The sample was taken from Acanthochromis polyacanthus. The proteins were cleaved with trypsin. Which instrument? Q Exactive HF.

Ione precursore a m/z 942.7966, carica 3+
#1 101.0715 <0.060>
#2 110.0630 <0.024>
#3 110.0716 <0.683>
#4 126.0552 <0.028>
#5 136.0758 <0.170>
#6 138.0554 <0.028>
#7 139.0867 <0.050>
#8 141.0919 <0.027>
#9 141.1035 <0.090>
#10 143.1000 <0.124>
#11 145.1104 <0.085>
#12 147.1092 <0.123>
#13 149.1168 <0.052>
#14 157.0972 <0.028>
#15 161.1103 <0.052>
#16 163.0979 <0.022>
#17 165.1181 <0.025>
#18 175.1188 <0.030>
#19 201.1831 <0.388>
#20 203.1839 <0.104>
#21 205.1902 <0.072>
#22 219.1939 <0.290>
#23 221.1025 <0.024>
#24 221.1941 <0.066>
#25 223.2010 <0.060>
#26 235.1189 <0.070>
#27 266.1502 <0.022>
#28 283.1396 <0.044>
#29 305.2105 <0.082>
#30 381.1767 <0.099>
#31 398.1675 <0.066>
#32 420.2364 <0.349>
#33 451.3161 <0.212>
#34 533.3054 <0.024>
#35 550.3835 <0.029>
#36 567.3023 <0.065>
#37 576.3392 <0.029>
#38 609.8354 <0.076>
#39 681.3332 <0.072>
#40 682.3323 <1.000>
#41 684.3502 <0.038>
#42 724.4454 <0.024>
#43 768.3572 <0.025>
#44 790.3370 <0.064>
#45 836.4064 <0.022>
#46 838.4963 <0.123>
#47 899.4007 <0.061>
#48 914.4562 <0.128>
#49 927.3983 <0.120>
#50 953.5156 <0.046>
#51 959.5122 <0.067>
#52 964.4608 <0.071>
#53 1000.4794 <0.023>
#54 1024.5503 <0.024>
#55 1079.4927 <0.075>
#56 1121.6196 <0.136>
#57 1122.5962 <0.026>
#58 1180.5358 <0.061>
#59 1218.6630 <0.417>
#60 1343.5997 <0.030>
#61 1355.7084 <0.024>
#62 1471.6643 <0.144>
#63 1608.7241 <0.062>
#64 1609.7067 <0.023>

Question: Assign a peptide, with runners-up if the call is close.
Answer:
1) (itraq8)-DFDPGQDTYQHPPADNSSVK(itraq8), 99%

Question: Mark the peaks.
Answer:
* 101.0715 = Imm-Q
* 110.0716 = Imm-H
* 136.0758 = Imm-Y
* 235.1189 = int. HP
* 266.1502 = int. PPA
* 283.1396 = int. PGQ
* 305.2105 = intact tag
* 381.1767 = int. PPAD
* 398.1675 = int. DPGQ
* 420.2364 = b1
* 451.3161 = y1
* 550.3835 = y2
* 567.3023 = b2
* 609.8354 = y9++
* 682.3323 = b3
* 724.4454 = y4
* 836.4064 = b5
* 838.4963 = y5
* 953.5156 = y6
* 964.4608 = b6
* 1024.5503 = y7
* 1079.4927 = b7
* 1121.6196 = y8
* 1180.5358 = b8
* 1218.6630 = y9
* 1343.5997 = b9
* 1355.7084 = y10
* 1471.6643 = b10
* 1608.7241 = b11

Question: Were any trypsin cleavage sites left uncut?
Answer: No, none.

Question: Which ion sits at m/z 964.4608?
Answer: Ion: b6. m/z: 964.4608. Corresponds to the first 6 residues (DFDPGQ), charge 1+.

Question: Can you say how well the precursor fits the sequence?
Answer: theoretical_mz=942.7979; error=-1.3 ppm.

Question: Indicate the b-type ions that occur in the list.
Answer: b1, b2, b3, b5, b6, b7, b8, b9, b10 and b11.